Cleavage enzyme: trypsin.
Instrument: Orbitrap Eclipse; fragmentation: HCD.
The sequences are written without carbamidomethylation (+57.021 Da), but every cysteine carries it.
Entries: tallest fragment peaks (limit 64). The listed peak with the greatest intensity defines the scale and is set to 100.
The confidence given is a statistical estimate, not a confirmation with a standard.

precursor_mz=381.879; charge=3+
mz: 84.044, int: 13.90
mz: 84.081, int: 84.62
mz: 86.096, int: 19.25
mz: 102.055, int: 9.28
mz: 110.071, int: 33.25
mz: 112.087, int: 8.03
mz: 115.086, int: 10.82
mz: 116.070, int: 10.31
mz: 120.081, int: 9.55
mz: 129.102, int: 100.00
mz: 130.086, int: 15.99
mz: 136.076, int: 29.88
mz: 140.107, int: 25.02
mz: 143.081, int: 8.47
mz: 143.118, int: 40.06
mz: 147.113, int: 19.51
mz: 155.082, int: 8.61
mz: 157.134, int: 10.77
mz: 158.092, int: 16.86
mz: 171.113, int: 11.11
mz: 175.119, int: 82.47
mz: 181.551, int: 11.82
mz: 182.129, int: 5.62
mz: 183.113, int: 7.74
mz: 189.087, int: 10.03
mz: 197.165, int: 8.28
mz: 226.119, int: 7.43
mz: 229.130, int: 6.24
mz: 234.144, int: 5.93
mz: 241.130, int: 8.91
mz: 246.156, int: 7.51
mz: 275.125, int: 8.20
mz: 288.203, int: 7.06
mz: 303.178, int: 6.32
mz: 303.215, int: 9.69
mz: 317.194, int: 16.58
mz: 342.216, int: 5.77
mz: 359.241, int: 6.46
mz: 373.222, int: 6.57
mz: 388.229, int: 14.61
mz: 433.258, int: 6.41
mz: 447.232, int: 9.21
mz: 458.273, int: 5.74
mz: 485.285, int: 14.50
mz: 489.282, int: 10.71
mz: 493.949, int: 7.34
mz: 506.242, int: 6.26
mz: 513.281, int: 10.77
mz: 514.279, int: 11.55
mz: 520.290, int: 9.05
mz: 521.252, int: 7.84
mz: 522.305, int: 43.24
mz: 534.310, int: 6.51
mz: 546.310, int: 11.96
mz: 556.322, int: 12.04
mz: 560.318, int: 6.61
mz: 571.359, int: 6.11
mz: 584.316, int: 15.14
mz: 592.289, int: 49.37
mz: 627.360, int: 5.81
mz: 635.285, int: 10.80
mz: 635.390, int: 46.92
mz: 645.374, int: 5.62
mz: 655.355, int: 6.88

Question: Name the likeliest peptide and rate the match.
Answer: TRPSAAATAAAR - almost certain

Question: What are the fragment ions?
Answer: 112.09 R-NH3 immonium, 158.09 y1-NH3, 175.12 y1, 229.13 y2-NH3, 241.13 b2-NH3, 246.16 y2, 317.19 y3, 388.23 y4, 485.29 a5, 489.28 y5, 513.28 b5, 556.32 a6, 560.32 y6, 584.32 b6, 627.36 a7, 655.36 b7

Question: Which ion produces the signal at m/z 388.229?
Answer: m/z: 388.229 | Ion: y4 | Description: the last 4 residues (AAAR), charge 1+

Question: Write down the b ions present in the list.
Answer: b5, b6 and b7.

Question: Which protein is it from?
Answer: Nucleolar MIF4G domain-containing protein 1 (NOM1, Q5C9Z4, Homo sapiens), residues 160 to 171.